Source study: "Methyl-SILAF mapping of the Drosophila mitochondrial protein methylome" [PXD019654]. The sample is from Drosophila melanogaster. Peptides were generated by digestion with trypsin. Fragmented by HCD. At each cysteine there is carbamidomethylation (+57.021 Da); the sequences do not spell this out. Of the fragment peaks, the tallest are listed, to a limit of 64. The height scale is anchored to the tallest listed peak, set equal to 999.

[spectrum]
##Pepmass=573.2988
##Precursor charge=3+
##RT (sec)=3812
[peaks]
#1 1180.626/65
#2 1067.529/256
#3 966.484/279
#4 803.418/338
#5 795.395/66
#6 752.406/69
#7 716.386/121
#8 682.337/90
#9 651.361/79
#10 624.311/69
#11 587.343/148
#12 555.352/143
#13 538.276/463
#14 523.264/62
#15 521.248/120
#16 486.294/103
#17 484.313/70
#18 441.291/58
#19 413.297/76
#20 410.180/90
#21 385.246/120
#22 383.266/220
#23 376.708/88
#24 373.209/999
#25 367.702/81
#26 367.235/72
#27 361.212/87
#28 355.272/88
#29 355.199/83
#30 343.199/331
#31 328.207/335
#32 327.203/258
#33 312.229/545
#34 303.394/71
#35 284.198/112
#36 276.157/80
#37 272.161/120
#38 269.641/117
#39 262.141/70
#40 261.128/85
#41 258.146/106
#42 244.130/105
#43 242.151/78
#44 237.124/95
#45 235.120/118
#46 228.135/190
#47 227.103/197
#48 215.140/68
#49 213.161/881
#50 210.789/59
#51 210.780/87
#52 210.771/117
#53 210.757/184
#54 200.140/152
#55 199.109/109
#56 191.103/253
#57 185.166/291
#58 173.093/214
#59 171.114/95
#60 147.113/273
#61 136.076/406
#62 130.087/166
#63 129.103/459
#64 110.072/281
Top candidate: KSNAHLTYSETLPEK (99%)
Modified residues: none
Formula: C75H120N20O26
Precursor error: +3.7 ppm
Intensity explained: 49%
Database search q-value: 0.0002
Protein: Sphingosine-1-phosphate lyase (Sply, Q9V7Y2)
Protein positions: 92-106
Protein's organism: Drosophila melanogaster
Neutral mass: 1716.875 Da
Order taken from the database: S2-H5
Fragment ions: y1 = 147.113, y2 = 276.157, y3 = 373.209, y4 = 486.294, y5 = 587.343, y6 = 716.386, y7 = 803.418, y8 = 966.484, y9 = 1067.529, y14^2+ = 795.395, b5 = 538.276, b5^2+ = 269.641, b6 = 651.361, b7 = 752.406, b7^2+ = 376.708, y1-H2O = 129.103, y1-NH3 = 130.087, y2-H2O = 258.146, y3-H2O = 355.199, b2-NH3 = 199.109, b5-NH3 = 521.248, b5-NH3^2+ = 261.128, b7-H2O^2+ = 367.702, LT internal = 215.140, PE internal = 227.103, SNAH internal = 410.180, immonium H = 110.072, immonium Y = 136.076